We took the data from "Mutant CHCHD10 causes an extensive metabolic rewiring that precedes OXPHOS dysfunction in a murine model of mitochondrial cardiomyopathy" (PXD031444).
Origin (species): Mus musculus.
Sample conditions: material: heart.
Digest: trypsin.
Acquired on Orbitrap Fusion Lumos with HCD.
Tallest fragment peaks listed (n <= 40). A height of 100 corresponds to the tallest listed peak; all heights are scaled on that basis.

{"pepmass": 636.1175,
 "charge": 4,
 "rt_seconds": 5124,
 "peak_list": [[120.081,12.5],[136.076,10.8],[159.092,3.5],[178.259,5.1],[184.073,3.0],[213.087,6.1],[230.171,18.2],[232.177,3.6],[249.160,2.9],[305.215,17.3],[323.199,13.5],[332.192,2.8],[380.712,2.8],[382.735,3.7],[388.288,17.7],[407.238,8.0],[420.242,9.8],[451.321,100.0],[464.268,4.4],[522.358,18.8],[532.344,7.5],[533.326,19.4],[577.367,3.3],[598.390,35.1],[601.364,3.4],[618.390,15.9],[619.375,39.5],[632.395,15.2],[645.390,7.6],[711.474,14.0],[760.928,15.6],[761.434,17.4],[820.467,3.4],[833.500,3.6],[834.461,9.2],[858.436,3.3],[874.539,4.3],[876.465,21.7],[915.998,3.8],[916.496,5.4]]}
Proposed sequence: [+304.2071]-DIVEDPDK[+304.2071]FYIFK[+304.2071]
Posterior probability: 0.99
Modified residues: a TMTpro tag on the N-terminus, a TMTpro tag on K8 and a TMTpro tag on K13
Elemental formula: C102[13C]21H188N18[15N]6O32
Theoretical neutral mass: 2540.4348 Da
Share of listed intensity explained: 64%
Backbone bonds with an ion: 10 of 12
Source protein: Sarcalumenin (Srl, Q7TQ48)
Location: 369-381
Organism: Mus musculus
Fragment matches:
immonium F: 120.08
immonium Y: 136.08
internal DP: 213.09
intact tag: 305.22
b1: 420.24
y1: 451.32
b2: 533.33
y2: 598.39
b3: 632.40
internal PDK[+304.2071]: 645.39
y3: 711.47
b8^2+: 760.93
b4: 761.43
y8^2+: 833.50
b9^2+: 834.46
y4: 874.54
b5: 876.47
b10^2+: 916.00
b10^2+ 13C: 916.50